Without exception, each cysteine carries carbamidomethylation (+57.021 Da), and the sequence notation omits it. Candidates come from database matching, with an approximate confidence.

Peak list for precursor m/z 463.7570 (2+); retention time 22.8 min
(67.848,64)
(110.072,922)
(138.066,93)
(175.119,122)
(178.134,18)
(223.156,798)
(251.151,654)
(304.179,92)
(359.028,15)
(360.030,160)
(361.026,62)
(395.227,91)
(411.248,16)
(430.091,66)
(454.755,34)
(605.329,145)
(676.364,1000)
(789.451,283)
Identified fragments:
imm(H): 110.072
y1: 175.119
a2: 223.156
b2: 251.151
b3-H2O: 304.179
y7(2+): 395.227
y3: 411.248
prec-H2O(2+): 454.755
y5: 605.329
y6: 676.364
y7: 789.451
Best candidate: HLAGHHVR
Reliability: secure
Also possible: n/a
Mods: none | Chemical formula: C40H63N17O9 | Precursor mass error: -0.0 ppm | Bonds covered: 5 of 7 | From protein: Aminotransferase (PP_4692, Q88DX6) | Taxon: Pseudomonas putida | Neutral mass: 925.499 Da | Order not fixed by the main ion series: G4-H5, H6-V7

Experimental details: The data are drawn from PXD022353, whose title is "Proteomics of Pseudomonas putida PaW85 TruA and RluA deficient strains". Taxonomy: Pseudomonas putida KT2440. Sample details: strain: PaW85 (KT2440 isogenic); material: whole cells; genotype: truA deletion; medium: M9 glucose + casamino acids; time: mid-log phase. Enzyme used for proteolysis: trypsin. Instrument = LTQ Orbitrap XL.